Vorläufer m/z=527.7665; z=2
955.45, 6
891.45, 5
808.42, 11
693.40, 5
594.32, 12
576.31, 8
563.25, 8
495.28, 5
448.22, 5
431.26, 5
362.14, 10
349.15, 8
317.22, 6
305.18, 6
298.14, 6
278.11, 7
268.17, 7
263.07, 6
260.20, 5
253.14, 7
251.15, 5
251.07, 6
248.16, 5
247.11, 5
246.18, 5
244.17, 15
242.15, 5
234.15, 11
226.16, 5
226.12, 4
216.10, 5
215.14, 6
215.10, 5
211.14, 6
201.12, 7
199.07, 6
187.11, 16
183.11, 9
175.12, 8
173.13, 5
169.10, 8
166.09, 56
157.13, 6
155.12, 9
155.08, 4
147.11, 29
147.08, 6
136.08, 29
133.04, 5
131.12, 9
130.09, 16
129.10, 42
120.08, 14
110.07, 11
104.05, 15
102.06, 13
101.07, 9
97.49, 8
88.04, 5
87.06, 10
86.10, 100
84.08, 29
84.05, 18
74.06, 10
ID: VM(ox)DVYNAVK
Estimated probability: 0.99
Monoisotopic mass: 1053.5165 Da; Share of listed intensity explained: 37%; Backbone bonds with an ion: 8 of 8; Measured neutral mass: 1053.518 Da
Ion assignments: 129.10 (y(1)-H2O) | 147.11 (y(1)) | 136.08 (imm Y) | 84.08 (imm K-NH3) | 130.09 (y(1)-NH3) | 104.05 (imm M) | 594.32 (y(5)) | 808.42 (y(7)) | 87.06 (imm N) | 362.14 (b(3)) | 183.11 (b(2)-CH4SO) | 349.15 (int YNA) | 317.22 (y(3)) | 298.14 (b(3)-CH4SO) | 955.45 (y(8)) | 246.18 (y(2)) | 88.04 (imm D) | 448.22 (int VYNA) | 431.26 (y(4)) | 891.45 (y(8)-CH4SO) | 693.40 (y(6)) | 247.11 (b(2))

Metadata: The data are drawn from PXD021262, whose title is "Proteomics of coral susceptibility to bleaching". The sample: organism: Montipora capitata; material: coral tissue and skeletal matrix. The proteins were cleaved with trypsin. Fragmentation was carried out by HCD, with Q Exactive as the instrument.